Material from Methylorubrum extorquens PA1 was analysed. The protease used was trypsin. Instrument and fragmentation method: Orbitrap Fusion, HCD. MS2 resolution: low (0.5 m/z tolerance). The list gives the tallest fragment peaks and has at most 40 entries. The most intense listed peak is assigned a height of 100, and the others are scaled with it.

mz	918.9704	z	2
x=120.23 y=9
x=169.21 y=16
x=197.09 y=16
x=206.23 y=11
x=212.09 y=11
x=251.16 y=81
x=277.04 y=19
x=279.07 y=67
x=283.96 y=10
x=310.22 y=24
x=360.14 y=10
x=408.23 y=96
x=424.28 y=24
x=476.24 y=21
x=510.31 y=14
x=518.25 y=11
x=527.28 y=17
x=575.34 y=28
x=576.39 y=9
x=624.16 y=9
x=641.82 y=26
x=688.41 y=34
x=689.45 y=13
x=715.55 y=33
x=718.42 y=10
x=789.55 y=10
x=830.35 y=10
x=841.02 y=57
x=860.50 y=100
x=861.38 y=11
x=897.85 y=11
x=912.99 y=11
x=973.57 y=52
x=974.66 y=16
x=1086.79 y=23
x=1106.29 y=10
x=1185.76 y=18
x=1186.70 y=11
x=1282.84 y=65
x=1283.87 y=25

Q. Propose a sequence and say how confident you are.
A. MFEFPVLIGDIGGTNAR
Confidence: high, 99%
Competing matches: none found

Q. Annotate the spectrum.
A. 860.50: y9 | 408.23: b3 | 251.16: a2 | 279.07: b2 | 1282.84: y13 | 973.57: y10 | 688.41: y7 | 715.55: y14^2 | 575.34: y6 | 1283.87: y13 iso1 | 1086.79: y11 | 1185.76: y12 | 527.28: a4 | 974.66: y10 iso1 | 689.45: y7 iso1 | 1186.70: y12 iso1 | 861.38: y9 iso1 | 518.25: y5 | 360.14: y3 | 576.39: y6 iso1 | 120.23: imm F